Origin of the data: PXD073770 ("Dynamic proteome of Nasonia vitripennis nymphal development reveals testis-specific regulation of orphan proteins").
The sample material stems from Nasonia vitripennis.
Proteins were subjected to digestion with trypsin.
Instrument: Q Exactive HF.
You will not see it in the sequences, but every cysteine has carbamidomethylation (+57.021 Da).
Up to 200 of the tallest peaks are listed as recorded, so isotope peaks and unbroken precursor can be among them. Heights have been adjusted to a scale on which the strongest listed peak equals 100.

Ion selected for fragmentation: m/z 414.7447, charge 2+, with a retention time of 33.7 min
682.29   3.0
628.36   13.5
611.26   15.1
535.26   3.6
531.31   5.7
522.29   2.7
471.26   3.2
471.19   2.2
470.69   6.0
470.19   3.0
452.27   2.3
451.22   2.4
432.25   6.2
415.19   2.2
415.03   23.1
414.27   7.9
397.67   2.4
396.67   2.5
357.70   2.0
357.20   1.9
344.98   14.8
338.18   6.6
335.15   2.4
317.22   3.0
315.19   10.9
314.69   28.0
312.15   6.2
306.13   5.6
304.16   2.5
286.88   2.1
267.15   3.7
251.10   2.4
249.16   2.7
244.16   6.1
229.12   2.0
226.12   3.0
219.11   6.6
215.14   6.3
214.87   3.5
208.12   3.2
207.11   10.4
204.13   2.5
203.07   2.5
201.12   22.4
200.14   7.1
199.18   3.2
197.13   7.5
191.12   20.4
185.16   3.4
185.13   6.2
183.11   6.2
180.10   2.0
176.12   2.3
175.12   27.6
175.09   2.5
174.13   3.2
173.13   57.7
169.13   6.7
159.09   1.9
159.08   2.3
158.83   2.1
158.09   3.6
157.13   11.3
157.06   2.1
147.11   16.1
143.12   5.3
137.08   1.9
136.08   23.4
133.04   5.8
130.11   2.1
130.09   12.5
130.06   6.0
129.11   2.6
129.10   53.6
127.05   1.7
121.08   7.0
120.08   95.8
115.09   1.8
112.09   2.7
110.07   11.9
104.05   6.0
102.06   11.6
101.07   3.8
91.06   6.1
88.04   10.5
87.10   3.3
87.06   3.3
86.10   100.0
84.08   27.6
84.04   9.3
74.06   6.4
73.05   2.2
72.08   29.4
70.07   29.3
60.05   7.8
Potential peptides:
1. TVPVDLGK 0.99
Molecular formula: C37H65N9O12
Matched intensity: 47%
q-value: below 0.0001
Species: Nasonia vitripennis
Precursor neutral mass: 827.475 Da
Peaks accounted for: 147.11 y1, 204.13 y2, 317.22 y3, 432.25 y4, 531.31 y5, 628.36 y6, 314.69 y6++, 201.12 b2, 129.10 y1-H2O, 130.09 y1-NH3, 183.11 b2-H2O, 74.06 a1, 173.13 a2, 312.15 internal PVD, 70.07 imm(P), 72.08 imm(V), 84.08 imm(K-NH3), 86.10 imm(L/I), 88.04 imm(D), 87.10 imm(L/I) isotope, 174.13 a2 isotope, 315.19 y6++ isotope